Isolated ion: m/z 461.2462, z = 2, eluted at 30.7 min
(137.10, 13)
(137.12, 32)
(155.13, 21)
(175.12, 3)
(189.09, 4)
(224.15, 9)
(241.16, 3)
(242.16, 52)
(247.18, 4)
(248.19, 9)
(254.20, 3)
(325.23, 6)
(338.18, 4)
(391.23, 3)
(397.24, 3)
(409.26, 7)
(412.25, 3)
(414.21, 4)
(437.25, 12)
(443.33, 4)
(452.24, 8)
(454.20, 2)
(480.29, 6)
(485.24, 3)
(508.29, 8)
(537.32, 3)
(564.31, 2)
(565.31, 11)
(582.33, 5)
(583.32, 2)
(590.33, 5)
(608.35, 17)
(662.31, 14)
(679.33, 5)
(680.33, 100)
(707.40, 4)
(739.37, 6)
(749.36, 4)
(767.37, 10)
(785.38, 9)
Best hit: R(+10)GNVAGDSK(+8)
Estimated confidence: confident, 99%
Also possible: none
Matched intensity: 71% | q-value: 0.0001 | Neutral mass: 920.478 Da
Marked peaks: 137.12 -> y1-H2O | 155.13 -> y1 | 224.15 -> y2-H2O | 242.16 -> y2 | 338.18 -> b3 | 409.26 -> a4 | 414.21 -> y4 | 437.25 -> b4 | 452.24 -> prec-H2O++ | 480.29 -> a5 | 485.24 -> y5 | 508.29 -> b5 | 537.32 -> a6 | 565.31 -> b6 | 680.33 -> b7 | 739.37 -> a8 | 749.36 -> b8-H2O | 767.37 -> b8

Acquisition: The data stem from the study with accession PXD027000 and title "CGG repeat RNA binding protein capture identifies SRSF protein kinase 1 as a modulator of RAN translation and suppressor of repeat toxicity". Sample source (organism): Homo sapiens. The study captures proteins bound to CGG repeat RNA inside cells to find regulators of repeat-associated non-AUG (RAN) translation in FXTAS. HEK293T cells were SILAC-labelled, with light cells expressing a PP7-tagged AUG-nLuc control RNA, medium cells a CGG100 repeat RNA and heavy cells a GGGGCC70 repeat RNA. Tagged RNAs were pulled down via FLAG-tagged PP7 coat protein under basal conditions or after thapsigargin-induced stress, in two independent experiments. Sample conditions: strain: HEK293T; material: cells; extract: FLAG pull-down of PP7-tagged RNA. The peptides result from digestion with trypsin. Fragmentation was carried out by HCD, with Orbitrap Fusion as the instrument.